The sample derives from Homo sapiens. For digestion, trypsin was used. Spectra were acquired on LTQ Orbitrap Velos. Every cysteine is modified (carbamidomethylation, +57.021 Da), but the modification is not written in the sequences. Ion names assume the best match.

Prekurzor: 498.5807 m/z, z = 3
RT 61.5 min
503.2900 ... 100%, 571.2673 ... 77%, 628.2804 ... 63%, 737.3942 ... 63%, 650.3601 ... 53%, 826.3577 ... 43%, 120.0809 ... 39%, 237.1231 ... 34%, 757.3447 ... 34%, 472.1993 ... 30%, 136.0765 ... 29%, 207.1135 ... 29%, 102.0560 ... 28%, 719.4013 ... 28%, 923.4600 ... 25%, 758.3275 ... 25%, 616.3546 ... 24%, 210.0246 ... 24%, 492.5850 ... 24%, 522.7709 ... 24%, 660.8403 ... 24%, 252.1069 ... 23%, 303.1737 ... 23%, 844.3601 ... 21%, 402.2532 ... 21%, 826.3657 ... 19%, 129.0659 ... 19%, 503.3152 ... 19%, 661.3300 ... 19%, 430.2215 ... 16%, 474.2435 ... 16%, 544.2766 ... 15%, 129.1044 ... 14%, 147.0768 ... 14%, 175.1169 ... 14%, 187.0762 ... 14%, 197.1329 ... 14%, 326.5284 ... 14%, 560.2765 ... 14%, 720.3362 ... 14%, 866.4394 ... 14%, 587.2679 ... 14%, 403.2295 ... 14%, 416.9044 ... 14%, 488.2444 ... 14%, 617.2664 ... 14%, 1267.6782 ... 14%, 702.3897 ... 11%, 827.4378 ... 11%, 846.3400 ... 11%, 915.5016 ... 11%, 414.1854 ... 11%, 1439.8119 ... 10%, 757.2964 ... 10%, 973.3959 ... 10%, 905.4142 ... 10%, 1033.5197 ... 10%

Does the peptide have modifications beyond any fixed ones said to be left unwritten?
None.

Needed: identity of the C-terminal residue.
R = arginine.

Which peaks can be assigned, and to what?
ion	m/z
E immonium	102.0560
F immonium	120.0809
Y immonium	136.0765
y1	175.1169
b2	252.1069
y2	303.1737
y3	402.2532
b4	472.1993
y4	503.2900
b5	571.2673
b11-18^2	587.2679
b6	628.2804
y5	650.3601
y6	737.3942
b8-18	826.3577
b8	844.3601
y7	866.4394
y8	923.4600

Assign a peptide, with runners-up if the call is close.
HNYGVGESFTVQR
Certainty: 0.90

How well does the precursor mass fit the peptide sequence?
The calculated m/z equals 498.5759; accordingly, the error equals +9.6 ppm.

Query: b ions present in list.
b2, b4, b5, b6 and b8.

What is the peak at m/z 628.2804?
You are looking at b6 at m/z 628.2804, which corresponds to the first 6 residues (HNYGVG), charge 1+.

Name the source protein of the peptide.
HLA class II histocompatibility antigen, DR beta 3 chain (HLA-DRB3, P79483), residues 110 to 122; the same sequence is also encoded elsewhere (other genes: 1).